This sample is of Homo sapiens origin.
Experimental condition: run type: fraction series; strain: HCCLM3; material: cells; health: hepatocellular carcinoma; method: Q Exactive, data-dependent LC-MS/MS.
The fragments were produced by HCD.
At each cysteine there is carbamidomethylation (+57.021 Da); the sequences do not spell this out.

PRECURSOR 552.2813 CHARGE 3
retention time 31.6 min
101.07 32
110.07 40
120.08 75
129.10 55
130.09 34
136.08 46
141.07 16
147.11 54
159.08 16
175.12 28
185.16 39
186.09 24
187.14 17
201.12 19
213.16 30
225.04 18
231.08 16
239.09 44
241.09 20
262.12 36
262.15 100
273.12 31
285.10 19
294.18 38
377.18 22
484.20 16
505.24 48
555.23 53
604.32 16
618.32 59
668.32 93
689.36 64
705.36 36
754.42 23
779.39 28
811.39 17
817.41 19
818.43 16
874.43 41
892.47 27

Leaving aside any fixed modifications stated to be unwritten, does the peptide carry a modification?
Reportable modification: yes; oxidation on M1.

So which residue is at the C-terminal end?
The residue is arginine (R).

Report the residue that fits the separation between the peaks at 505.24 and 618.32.
A gap of 113.08 fits leucine or isoleucine (L/I), residue mass 113.08.

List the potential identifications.
M(ox)HQAALLGQALQDSR
Estimated confidence: 99%
Alternative assignments: none close

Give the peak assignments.
262.15 y_2
668.32 b_6
689.36 y_6
618.32 y_5
555.23 b_5
505.24 y_4
874.43 y_8
110.07 imm H
101.07 imm Q
175.12 y_1
186.09 internal-GQ
377.18 y_3
285.10 b_2
817.41 y_7
484.20 b_4
604.32 b_6-64

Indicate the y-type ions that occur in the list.
y1, y2, y3, y4, y5, y6, y7 and y8.